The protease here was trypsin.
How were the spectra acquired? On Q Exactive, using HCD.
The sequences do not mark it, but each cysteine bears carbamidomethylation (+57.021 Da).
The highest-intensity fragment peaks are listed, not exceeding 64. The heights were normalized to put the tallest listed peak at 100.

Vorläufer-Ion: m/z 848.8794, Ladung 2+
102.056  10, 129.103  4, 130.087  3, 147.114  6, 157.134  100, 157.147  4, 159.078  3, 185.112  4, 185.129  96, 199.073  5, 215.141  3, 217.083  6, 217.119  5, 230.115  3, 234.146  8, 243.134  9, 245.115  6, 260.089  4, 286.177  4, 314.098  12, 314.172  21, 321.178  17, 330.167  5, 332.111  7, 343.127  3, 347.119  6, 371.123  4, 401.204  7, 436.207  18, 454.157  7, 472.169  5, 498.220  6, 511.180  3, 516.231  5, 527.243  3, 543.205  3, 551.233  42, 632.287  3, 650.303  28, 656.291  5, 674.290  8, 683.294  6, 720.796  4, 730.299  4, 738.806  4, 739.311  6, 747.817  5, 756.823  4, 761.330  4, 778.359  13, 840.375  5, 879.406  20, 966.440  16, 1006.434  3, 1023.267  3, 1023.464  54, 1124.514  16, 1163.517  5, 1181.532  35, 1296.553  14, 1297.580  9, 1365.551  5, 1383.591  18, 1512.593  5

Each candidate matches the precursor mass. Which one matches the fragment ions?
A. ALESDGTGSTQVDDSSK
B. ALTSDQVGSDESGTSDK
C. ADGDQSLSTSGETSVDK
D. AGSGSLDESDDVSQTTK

It is A, ALESDGTGSTQVDDSSK.

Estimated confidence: 99%
Peak identities:
  102.056 immonium E
  129.103 y1-H2O
  130.087 y1-NH3
  147.114 y1
  157.134 a2
  159.078 int. GT
  185.129 b2
  199.073 int. ES-H2O
  215.141 int. LE-CO
  217.083 int. ES
  217.119 y2-NH3
  230.115 int. TQ
  234.146 y2
  243.134 int. LE
  260.089 int. SDG
  286.177 a3
  314.098 int. ESD-H2O
  314.172 b3
  321.178 y3
  330.167 int. LES
  332.111 int. ESD
  401.204 b4
  436.207 y4
  498.220 b5-H2O
  516.231 b5
  551.233 y5
  632.287 y6-H2O
  650.303 y6
  656.291 b7-H2O
  683.294 y14-H2O²⁺
  747.817 y15-H2O²⁺
  756.823 y15²⁺
  761.330 y7-NH3
  778.359 y7
  840.375 prec-NH3²⁺
  879.406 y8
  966.440 y9
  1006.434 y10-NH3
  1023.464 y10
  1124.514 y11
  1163.517 y12-H2O
  1181.532 y12
  1296.553 y13
  1383.591 y14